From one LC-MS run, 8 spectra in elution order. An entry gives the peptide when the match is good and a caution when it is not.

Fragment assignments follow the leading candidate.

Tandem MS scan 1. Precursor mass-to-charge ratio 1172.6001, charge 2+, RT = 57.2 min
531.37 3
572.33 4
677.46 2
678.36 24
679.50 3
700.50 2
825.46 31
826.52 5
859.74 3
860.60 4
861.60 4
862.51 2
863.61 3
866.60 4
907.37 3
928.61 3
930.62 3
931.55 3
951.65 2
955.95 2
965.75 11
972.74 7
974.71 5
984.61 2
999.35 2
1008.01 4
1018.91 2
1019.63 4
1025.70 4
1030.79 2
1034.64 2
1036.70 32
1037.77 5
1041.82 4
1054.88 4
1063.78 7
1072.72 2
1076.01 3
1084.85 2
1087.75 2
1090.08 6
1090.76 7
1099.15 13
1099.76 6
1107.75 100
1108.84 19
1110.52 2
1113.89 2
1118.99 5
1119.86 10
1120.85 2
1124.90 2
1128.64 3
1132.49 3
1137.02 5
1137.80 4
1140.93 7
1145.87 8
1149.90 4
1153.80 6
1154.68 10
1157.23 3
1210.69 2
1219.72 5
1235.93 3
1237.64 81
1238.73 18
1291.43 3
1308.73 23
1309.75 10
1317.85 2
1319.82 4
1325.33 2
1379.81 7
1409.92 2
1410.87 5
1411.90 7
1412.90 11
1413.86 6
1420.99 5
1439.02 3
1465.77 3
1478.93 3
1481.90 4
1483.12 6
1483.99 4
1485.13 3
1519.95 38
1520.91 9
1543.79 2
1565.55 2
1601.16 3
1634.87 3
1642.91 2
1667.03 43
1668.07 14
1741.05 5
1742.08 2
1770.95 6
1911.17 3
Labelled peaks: y4 = 531.37, y9 = 930.62, y16 = 1741.05, y20^2 = 1107.75, b8 = 928.61, y16 M+1 = 1742.08
Leading candidate: EEDTKPVETERVAGAVTGLWR isolated at M+1
Chance of being right: 0.25
Close rivals: anything else [0.75]

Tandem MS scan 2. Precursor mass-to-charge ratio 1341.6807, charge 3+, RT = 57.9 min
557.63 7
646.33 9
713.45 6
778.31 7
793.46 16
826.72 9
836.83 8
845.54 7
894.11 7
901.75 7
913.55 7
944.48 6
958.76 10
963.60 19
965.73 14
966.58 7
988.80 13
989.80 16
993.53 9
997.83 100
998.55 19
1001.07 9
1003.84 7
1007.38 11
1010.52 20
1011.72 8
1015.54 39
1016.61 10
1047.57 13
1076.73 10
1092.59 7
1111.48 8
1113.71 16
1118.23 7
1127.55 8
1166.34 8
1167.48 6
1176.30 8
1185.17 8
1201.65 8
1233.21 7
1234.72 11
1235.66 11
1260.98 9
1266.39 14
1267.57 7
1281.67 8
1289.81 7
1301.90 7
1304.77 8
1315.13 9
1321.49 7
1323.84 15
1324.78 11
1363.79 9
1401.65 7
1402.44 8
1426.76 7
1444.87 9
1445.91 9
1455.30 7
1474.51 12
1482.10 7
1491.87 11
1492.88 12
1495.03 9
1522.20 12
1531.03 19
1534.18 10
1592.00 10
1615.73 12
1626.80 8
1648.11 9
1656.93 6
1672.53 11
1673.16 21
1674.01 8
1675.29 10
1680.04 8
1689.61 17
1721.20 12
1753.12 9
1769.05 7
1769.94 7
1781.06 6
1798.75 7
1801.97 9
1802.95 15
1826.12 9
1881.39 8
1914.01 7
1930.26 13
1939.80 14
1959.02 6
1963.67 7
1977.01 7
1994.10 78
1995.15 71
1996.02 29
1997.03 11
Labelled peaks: y6 = 646.33, y7 = 793.46, y9 = 963.60, y10 = 1076.73, y12 = 1234.72, y13 = 1363.79, y14 = 1491.87, y18^2 = 997.83, y19^2 = 1047.57, y20^2 = 1111.48, y28^2 = 1534.18, y32^2 = 1798.75, b10 = 1113.71, b10^2 = 557.63, b13 = 1444.87, b15 = 1673.16, b16 = 1801.97, b16^2 = 901.75, b17^2 = 965.73, b21^2 = 1185.17, b26^2 = 1474.51, b27^2 = 1531.03, b30^2 = 1689.61, b17 or b35-18^2 = 1930.26, b13 M+1 = 1445.91, y14 M+1 = 1492.88, b15 M+1 = 1674.01
Leading candidate: GQIERPYIGVSMLDLEQVPQN(+0.98)YQEGTLGLFGSQLNK
Chance of being right: 0.30
Close rivals: GQIERPYIGVSMLDLEQVPQNYQ(+0.98)EGTLGLFGSQLNK [0.25]; GQ(+0.98)IERPYIGVSMLDLEQVPQNYQEGTLGLFGSQLNK [0.10]; GQIERPYIGVSMLDLEQVPQ(+0.98)NYQEGTLGLFGSQLNK [0.10]; anything else [0.25]
The fragments leave the site open.

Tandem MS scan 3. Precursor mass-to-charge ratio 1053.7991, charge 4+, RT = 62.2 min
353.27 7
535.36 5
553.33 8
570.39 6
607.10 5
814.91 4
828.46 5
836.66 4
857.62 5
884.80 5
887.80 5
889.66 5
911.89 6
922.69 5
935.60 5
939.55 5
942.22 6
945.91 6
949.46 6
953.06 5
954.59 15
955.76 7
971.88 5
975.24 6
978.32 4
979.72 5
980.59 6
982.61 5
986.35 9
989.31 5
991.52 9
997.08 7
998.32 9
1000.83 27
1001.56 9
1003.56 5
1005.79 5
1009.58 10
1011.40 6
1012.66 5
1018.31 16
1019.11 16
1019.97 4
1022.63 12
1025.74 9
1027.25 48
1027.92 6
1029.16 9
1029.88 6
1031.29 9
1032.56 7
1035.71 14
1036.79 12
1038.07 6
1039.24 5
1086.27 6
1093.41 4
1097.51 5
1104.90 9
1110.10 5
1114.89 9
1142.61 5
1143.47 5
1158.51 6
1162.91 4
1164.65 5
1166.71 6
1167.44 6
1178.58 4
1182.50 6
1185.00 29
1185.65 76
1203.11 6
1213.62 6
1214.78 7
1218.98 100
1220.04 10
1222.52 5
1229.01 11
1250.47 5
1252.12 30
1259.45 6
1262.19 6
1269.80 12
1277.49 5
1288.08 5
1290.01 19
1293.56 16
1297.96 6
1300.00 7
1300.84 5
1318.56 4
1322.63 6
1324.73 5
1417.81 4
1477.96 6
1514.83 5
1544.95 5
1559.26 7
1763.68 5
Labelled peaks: no ion series assigned
Leading candidate: none found

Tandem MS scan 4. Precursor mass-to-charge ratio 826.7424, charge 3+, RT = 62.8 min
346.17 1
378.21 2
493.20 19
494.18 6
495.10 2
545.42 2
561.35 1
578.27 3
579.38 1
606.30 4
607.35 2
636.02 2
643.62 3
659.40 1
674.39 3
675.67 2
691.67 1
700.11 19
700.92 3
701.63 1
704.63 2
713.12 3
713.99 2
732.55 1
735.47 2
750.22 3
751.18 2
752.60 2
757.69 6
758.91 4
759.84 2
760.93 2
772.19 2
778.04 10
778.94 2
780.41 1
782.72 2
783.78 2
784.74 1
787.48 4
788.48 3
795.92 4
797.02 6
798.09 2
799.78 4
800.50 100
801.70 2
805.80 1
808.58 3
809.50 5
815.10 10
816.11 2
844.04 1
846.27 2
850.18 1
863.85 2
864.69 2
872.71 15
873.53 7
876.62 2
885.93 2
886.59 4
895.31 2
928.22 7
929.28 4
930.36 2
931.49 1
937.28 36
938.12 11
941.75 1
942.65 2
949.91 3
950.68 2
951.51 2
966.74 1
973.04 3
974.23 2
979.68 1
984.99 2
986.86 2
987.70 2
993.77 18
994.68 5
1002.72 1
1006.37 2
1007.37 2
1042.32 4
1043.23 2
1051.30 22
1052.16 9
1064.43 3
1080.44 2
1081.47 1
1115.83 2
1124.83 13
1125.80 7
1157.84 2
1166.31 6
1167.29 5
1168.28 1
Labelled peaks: y5 = 674.39, y6 = 787.48, y7 = 886.59, y11^2 = 700.11, y13^2 = 815.10, y14^2 = 872.71, y15^2 = 937.28, y16^2 = 993.77, y17^2 = 1051.30, y18^2 = 1124.83, b3 = 378.21, b4 = 493.20, b5 = 606.30, b13^2 = 797.02, b19^3 = 778.04, b4 M+1 = 494.18, b5 M+1 = 607.35, y6 M+1 = 788.48
Leading candidate: (+26.02)-FGFDIEDDDIRNEVLEELRK
Chance of being right: 0.85
Close rivals: anything else [0.15]

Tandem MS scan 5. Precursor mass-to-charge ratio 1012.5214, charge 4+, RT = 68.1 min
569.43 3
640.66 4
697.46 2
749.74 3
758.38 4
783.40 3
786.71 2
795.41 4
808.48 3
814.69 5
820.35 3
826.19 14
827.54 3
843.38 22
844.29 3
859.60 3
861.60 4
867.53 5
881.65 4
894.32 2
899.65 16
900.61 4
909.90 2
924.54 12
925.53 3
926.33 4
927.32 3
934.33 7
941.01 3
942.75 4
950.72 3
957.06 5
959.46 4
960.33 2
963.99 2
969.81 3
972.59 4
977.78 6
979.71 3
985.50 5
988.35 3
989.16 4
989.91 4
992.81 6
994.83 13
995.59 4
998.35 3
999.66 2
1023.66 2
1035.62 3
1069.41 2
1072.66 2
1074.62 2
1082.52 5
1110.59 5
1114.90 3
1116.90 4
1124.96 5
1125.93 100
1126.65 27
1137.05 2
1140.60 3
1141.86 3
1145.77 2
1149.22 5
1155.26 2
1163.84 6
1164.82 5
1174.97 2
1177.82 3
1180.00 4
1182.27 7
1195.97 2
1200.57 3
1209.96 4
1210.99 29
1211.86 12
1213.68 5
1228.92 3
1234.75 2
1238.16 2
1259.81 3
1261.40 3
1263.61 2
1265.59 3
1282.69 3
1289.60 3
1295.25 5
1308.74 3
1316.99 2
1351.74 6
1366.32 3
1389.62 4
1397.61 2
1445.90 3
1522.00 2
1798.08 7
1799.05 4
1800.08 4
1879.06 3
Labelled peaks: no ion series assigned
Leading candidate: unknown

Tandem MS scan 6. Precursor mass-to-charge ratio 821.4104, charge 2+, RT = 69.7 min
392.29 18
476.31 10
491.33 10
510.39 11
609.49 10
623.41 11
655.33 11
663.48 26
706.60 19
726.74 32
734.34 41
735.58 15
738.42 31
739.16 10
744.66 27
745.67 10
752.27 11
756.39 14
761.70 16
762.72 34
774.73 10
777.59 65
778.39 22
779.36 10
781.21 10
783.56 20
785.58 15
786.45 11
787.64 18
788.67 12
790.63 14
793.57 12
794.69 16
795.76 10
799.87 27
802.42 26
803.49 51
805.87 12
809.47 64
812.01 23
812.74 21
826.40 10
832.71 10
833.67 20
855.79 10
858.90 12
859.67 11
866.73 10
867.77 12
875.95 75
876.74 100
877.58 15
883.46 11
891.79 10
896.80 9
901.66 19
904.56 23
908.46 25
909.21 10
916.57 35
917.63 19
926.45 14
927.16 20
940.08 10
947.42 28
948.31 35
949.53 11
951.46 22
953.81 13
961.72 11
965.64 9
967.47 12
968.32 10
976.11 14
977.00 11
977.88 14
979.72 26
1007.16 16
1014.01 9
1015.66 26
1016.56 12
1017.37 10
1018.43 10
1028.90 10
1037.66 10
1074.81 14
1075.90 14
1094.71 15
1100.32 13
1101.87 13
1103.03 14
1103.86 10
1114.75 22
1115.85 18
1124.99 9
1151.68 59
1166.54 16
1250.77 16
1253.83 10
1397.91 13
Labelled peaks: y4 = 476.31, y5 = 623.41, y6 = 738.42, y7 = 809.47, y8 = 908.46, y9 = 979.72, y10 = 1094.71, y11 = 1151.68, y12 = 1250.77, y13 = 1397.91, b3 = 392.29, b4 = 491.33, b6 = 663.48, b7 = 734.34, b9 = 904.56, b11 = 1166.54, parent-18^2 = 812.74
Leading candidate: (+26.02)-AFFVGDAVADFSLEK
Chance of being right: 0.85
Close rivals: anything else [0.15]

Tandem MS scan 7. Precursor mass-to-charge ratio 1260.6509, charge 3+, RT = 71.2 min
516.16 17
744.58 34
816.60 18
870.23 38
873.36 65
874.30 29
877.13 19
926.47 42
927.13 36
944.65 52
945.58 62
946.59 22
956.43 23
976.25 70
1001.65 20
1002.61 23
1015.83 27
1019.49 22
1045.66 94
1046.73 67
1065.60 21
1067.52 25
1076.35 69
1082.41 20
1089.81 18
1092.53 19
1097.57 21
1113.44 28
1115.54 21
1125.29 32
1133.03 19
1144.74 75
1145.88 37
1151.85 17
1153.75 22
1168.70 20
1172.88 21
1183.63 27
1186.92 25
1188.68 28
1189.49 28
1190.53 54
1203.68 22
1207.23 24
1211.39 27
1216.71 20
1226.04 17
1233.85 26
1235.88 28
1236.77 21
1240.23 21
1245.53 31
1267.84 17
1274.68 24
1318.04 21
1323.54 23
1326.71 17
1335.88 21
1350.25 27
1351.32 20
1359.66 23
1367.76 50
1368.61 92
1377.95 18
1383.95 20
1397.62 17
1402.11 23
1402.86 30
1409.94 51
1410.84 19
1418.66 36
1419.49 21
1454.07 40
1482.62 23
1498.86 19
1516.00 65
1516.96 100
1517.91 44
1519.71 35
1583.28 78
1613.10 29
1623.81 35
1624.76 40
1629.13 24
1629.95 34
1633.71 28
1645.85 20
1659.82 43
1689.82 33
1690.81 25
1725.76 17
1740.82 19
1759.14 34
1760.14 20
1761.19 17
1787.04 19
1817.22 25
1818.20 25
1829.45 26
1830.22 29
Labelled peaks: y7 = 744.58, y8 = 873.36, y9 = 944.65, y10 = 1045.66, y11 = 1144.74, y13 = 1402.86, y14 = 1516.96, y15 = 1629.95, y16 = 1759.14, y26^2 = 1383.95, b8 = 816.60, b16 = 1623.81, b17^2 = 870.23, b18^2 = 926.47, b19^2 = 976.25, b21^2 = 1076.35, b22^2 = 1133.03, b26^2 = 1368.61, b27^2 = 1418.66, b30^2 = 1583.28, b32^2 = 1689.82, b33^2 = 1725.76, y14-18 = 1498.86, b27-18^2 = 1409.94, y8 M+1 = 874.30, y10 M+1 = 1046.73, y11 M+1 = 1145.88, y14 M+1 = 1517.91, y16 M+1 = 1760.14
Leading candidate: LN(+0.98)GGAM(+15.99)RVPTPNVSLVDLVAELNQ(+0.98)EVTAEEVNAALK
Chance of being right: 0.45
Close rivals: LN(+0.98)GGAM(+15.99)RVPTPNVSLVDLVAELN(+0.98)QEVTAEEVNAALK [0.20]; LN(+0.98)GGAM(+15.99)RVPTPNVSLVDLVAELNQEVTAEEVN(+0.98)AALK [0.10]; LN(+0.98)GGAM(+15.99)RVPTPN(+0.98)VSLVDLVAELNQEVTAEEVNAALK [0.05]; anything else [0.20]
The fragments leave the site open.

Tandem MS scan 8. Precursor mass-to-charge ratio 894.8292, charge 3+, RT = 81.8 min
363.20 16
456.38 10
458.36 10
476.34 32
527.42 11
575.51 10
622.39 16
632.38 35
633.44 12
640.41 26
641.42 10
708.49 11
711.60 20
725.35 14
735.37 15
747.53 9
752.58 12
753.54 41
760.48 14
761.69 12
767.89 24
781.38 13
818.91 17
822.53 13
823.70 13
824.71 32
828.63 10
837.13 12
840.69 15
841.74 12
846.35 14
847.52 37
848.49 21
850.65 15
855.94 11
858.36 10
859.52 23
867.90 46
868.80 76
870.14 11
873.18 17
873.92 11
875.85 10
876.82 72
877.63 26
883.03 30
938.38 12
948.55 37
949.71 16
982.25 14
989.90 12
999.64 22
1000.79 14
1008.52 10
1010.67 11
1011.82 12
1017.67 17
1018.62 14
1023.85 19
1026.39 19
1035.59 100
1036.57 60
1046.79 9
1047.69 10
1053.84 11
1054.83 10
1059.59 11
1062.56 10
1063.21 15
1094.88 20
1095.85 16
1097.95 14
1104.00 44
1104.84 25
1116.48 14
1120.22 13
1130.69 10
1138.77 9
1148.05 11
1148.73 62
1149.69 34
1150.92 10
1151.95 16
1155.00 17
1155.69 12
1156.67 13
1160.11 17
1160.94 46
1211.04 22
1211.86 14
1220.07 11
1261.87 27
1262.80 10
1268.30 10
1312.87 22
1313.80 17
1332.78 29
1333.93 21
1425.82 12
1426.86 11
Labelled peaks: y3 = 363.20, y4 = 476.34, y6 = 632.38, y7 = 760.48, y8 = 847.52, y9 = 948.55, y10 = 1035.59, y11 = 1148.73, y12 = 1261.87, y13 = 1332.78, y17^2 = 837.13, b9 = 1010.67, b14^2 = 711.60, b16^2 = 824.71, b17^2 = 867.90, b20^2 = 1026.39, b22^2 = 1104.00, b23^2 = 1160.94, y4-18 = 458.36, y11-18 = 1130.69, y6 M+1 = 633.44, y8 M+1 = 848.49, y9 M+1 = 949.71, y10 M+1 = 1036.57, y11 M+1 = 1149.69, y12 M+1 = 1262.80, y13 M+1 = 1333.93
Leading candidate: SNEVPRVLN(+0.98)GLGIAIISTSQGVLTDK
Chance of being right: 0.80
Close rivals: SN(+0.98)EVPRVLNGLGIAIISTSQGVLTDK [0.15]
The fragments leave the site open.

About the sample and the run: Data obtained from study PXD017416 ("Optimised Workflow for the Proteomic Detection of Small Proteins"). Sample species: Bacillus subtilis subsp. subtilis str. 168. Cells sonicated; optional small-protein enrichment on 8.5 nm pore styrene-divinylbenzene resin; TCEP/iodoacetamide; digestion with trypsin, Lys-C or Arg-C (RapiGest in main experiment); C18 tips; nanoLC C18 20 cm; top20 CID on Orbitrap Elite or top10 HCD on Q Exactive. Experimental condition: strain: 168 trp+; material: cells (intracellular proteins); extract: Lys-C digest; method: LTQ Orbitrap Elite, CID. The digesting enzyme was trypsin. Dissociation method: CID. Expect fragment mass errors of up to 0.5 m/z.